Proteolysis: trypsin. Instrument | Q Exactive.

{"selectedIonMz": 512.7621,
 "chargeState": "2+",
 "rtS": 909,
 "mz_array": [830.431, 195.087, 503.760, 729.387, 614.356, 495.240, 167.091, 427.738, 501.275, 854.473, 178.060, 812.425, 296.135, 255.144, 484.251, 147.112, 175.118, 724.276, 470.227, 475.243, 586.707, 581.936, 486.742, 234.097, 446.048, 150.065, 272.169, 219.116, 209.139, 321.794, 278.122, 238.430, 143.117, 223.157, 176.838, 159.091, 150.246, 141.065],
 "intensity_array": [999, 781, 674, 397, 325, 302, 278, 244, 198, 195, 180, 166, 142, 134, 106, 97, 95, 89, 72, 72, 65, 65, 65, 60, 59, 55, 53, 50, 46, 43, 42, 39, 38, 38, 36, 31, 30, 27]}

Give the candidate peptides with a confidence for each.
GHTDISAAPR, 99%

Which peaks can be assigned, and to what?
  830.431 y8
  195.087 b2
  503.760 prec-H2O(2+)
  729.387 y7
  614.356 y6
  167.091 a2
  501.275 y5
  812.425 y8-H2O
  296.135 b3
  255.144 y2-NH3
  484.251 y9(2+)
  175.118 y1
  475.243 y9-H2O(2+)
  272.169 y2
  278.122 b3-H2O

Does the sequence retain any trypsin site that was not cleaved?
It has none.